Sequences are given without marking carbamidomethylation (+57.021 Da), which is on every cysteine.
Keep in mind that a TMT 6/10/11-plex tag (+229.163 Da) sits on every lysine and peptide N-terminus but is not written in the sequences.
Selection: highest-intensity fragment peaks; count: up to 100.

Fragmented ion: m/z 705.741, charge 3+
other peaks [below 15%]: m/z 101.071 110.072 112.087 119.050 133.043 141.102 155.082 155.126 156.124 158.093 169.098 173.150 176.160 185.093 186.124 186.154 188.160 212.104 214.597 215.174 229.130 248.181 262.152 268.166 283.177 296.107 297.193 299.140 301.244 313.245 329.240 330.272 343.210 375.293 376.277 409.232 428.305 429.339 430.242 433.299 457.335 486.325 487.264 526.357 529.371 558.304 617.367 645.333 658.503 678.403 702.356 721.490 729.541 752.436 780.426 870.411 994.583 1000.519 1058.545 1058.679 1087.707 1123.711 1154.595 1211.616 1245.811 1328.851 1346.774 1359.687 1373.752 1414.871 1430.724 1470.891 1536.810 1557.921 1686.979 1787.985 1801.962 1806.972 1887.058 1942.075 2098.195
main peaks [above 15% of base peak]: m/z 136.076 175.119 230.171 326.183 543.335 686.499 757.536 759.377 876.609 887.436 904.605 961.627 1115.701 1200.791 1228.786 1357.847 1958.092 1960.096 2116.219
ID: VKAFGPGLQGGSAGSPAR, probability 99%
Mods: only the fixed ones | Calculated mass: 2114.2002 Da | Intensity explained: 56% | Backbone bonds with an ion: 16 of 17 | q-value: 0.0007 | Protein's organism: Homo sapiens | Neutral mass: 2114.201 Da | Order not shown by the fragments: P16-A17
What each peak is:
101.071,immonium Q
112.087,immonium R-NH3
141.102,int(PA-CO)
155.082,int(GP)
158.093,y1-NH3
169.098,int(PA)
175.119,y1
185.093,int(SP)
212.104,int(GPG)
229.130,y2-NH3
230.171,intact tag
268.166,int(PGL)
301.244,a1
326.183,y3-NH3
329.240,b1
343.210,y3
430.242,y4
487.264,y5
558.304,y6
645.333,y7
658.503,a2
686.499,b2
702.356,y8
729.541,a3
757.536,b3
759.377,y9
870.411,y10-NH3
876.609,a4
887.436,y10
904.605,b4
961.627,b5
1000.519,y11
1058.679,b6
1087.707,a7
1115.701,b7
1154.595,y13
1200.791,a8
1211.616,y14
1228.786,b8
1470.891,b11
1557.921,b12

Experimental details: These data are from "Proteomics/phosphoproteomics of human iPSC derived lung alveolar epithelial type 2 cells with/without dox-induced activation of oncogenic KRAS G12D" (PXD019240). The sample comes from Homo sapiens. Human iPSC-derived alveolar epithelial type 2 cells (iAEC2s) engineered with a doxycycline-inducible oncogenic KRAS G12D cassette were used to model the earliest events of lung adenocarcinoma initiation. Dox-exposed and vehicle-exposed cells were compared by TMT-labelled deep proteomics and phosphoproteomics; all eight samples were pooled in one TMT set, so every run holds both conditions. Recorded for this sample: strain: iPSC line with NKX2-1 GFP and SFTPC tdTomato reporters; material: iPSC-derived alveolar epithelial type 2 cells; genotype: doxycycline-inducible KRAS G12D in AAVS1; extract: whole proteome; tmt mix: doxycycline vs vehicle. The peptides result from digestion with trypsin. Mass spectrometer used: Q Exactive HF-X. Where isotope peaks gave a fragment's charge, it was converted to its singly charged m/z.